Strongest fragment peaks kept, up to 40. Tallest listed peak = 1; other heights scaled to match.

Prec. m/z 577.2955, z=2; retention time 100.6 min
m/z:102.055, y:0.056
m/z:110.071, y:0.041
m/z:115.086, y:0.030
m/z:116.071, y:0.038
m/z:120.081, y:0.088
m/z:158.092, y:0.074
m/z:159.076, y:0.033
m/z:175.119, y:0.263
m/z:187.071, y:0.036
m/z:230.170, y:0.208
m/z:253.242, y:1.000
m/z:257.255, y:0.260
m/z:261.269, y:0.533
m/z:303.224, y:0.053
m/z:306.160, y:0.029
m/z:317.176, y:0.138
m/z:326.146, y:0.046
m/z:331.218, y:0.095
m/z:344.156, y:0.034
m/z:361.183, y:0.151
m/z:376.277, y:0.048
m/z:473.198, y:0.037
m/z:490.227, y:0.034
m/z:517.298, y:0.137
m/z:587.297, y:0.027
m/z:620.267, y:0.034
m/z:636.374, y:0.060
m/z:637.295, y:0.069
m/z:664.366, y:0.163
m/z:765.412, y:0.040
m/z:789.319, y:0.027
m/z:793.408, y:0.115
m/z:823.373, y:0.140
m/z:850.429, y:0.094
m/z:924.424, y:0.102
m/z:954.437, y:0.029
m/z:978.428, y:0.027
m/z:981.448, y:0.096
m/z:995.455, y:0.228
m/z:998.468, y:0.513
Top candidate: (tmt)-TWFEGER (almost certain)
Modified residues: a TMT 6/10/11-plex tag on the N-terminus; Chemical formula: C50[13C]4H77N12[15N]O15; Precursor error: -0.2 ppm; Explained intensity: 37%; Cleavages seen: 6 of 6; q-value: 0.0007; Observed mass: 1152.576 Da
Fragment annotation: 102.055 is E immonium, 120.081 is F immonium, 158.092 is y1-NH3+, 175.119 is y1+, 230.170 is whole tag, 303.224 is a1+, 331.218 is b1+, 344.156 is y3-NH3+, 361.183 is y3+, 473.198 is y4-NH3+, 490.227 is y4+, 517.298 is b2+, 620.267 is y5-NH3+, 636.374 is a3+, 637.295 is y5+, 664.366 is b3+, 765.412 is a4+, 793.408 is b4+, 823.373 is y6+, 850.429 is b5+

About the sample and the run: Material from Mytilus galloprovincialis was analysed. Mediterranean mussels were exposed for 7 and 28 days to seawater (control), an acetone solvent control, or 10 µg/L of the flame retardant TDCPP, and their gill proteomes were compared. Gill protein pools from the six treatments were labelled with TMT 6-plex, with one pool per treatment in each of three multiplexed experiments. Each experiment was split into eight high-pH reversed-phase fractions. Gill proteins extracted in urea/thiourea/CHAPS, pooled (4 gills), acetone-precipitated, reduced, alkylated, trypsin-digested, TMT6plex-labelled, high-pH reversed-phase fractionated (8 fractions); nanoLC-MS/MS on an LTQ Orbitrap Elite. Sample conditions: run type: fraction series; material: gills; mixed conditions: control, solvent control (acetone) and TDCPP 10 µg/L at 7 and 28 days; extract: high pH reversed-phase peptide fraction; fraction: fraction 4. The proteins had been digested by trypsin. Instrument = LTQ Orbitrap Elite.